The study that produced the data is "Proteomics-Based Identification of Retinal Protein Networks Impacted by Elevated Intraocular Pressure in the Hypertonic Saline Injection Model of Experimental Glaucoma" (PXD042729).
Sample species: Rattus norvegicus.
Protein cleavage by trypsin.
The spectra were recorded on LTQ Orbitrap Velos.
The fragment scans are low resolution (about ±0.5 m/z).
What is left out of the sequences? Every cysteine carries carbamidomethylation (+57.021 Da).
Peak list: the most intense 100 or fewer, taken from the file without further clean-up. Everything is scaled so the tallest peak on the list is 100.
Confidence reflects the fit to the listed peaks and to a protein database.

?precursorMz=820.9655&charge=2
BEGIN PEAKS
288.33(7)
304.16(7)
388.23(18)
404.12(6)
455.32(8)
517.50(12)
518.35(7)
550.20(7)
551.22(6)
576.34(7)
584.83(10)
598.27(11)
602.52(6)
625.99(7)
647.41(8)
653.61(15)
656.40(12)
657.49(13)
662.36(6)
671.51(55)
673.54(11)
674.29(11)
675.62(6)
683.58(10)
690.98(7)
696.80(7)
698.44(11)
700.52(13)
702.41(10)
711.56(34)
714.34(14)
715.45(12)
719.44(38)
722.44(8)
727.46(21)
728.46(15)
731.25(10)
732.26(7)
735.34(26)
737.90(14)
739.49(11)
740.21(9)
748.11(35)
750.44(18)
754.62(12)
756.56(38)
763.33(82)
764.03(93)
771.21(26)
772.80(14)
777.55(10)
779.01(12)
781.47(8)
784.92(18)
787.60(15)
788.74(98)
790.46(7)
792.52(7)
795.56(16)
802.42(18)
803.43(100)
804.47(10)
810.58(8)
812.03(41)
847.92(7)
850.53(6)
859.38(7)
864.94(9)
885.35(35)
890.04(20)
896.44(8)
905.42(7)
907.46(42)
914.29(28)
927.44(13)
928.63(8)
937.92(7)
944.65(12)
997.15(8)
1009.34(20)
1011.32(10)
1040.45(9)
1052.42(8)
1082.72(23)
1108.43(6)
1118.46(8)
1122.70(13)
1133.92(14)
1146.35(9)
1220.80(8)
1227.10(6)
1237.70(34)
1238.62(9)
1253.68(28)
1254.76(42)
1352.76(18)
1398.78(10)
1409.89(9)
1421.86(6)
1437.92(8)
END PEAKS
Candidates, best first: {"DGKSPTKVTPLLAEGK": "near certain"}
Modifications: none
Molecular formula: C72H125N19O24
Share of listed intensity explained: 25%
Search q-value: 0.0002
Protein: Erythrocyte membrane protein band 4.1-like 2 (Epb41l2, A0A0G2K162)
Residues: 588-603
Observed mass: 1639.916 Da
Residues whose order the peaks leave open: G2-S4, P5-K7, V8-T9, P10-L11, A13-E14
Interpreted peaks:
| m/z | ion |
|---|---|
| 404.12 | y4 |
| 517.50 | y5 +L |
| 727.46 | y7 +PL |
| 927.44 | y9 +VT |
| 1253.68 | y12 +PTK |
| 763.33 | y15 2+ +GKS |
| 388.23 | b4 |
| 714.34 | b7 +PTK |
| 914.29 | b9 +VT |
| 1237.70 | b12 +PLL |
| 1437.92 | b14 +AE |
| 719.44 | b14 2+ |
| 748.11 | b15 2+ +G |
| 810.58 | y8-H2O |
| 795.56 | b8-H2O |
| 896.44 | b9-H2O |
| 812.03 | precursor-H2O 2+ |
| 928.63 | y9 M+1 |
| 1238.62 | b12 M+1 |